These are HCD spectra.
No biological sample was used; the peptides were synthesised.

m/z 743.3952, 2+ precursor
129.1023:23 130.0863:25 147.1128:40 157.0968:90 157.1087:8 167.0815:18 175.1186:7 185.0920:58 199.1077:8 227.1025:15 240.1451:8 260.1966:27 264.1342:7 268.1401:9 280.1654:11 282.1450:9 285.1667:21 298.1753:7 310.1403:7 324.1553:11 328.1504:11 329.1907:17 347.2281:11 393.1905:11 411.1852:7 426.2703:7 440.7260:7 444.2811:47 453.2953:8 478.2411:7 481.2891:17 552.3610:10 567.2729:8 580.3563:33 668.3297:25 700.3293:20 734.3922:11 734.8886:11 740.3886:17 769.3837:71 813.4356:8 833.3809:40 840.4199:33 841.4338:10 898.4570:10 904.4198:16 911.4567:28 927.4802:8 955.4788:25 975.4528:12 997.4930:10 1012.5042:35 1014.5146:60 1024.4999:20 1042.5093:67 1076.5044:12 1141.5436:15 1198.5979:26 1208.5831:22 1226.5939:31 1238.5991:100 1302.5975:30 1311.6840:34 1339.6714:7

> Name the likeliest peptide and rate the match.
RQPVVC(cam)TGGSPSIK [0.99]

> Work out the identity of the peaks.
147.1128: y1
260.1966: y2
347.2281: y3
444.2811: y4
285.1667: b2
481.2891: b4
580.3563: b5
740.3886: b6
841.4338: b7
898.4570: b8
955.4788: b9
478.2411: b9^2+
1042.5093: b10
1226.5939: b12
1339.6714: b13
129.1023: y1-H2O
130.0863: y1-NH3
426.2703: y4-H2O
268.1401: b2-NH3
440.7260: b8-H2O^2+
1024.4999: b10-H2O
1208.5831: b12-H2O
453.2953: a4
552.3610: a5
813.4356: a7
927.4802: a9
1014.5146: a10
1198.5979: a12
1311.6840: a13
734.3922: p-H2O^2+
734.8886: p-NH3^2+
280.1654: internal-PSI-H2O
298.1753: internal-PSI

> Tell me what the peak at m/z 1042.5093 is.
At m/z 1042.5093 the ion is b10, which denotes the first 10 residues (RQPVVCTGGS), charge 1+.